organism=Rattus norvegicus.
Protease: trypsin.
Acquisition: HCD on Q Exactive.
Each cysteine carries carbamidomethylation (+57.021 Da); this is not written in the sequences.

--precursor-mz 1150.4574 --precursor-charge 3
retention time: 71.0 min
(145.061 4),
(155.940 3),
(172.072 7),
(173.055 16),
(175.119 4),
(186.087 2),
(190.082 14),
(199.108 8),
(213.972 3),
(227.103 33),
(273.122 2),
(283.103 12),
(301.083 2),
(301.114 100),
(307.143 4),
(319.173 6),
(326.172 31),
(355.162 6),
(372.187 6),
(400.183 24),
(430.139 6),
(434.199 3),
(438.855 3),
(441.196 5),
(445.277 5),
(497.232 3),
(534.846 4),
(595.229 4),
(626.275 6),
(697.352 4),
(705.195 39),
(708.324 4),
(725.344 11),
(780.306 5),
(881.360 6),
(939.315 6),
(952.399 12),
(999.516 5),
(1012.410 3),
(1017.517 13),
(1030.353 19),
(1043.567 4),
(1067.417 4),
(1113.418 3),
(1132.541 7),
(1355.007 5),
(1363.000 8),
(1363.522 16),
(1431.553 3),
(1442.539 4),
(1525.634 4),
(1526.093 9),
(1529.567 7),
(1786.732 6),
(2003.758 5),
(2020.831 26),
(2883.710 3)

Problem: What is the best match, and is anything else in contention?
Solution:
* DGQVPEVPGCDCDPHGSISSQCDATGQCQCK: near certain, 99%

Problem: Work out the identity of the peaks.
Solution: a2 (145.061), b2 (173.055), int. GQ (186.087), int. PE-CO (199.108), int. PE (227.103), a3 (273.122), b3-H2O (283.103), b3 (301.114), y2 (307.143), int. VPE (326.172), a4 (372.187), b4 (400.183), int. PGCD (430.139), b5 (497.232), y4 (595.229), b6 (626.275), a7 (697.352), int. PGCDCD (705.195), b7-NH3 (708.324), b7 (725.344), y6 (780.306), y7 (881.360), y8 (952.399), y9 (1067.417), b26-H2O++ (1355.007), y24++ (1363.000), y12 (1442.539), y13 (1529.567), y16 (1786.732), y18 (2020.831)

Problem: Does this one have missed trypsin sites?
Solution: None.

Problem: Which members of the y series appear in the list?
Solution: y2, y4, y6, y7, y8, y9, y12, y13, y16, y18 and y24.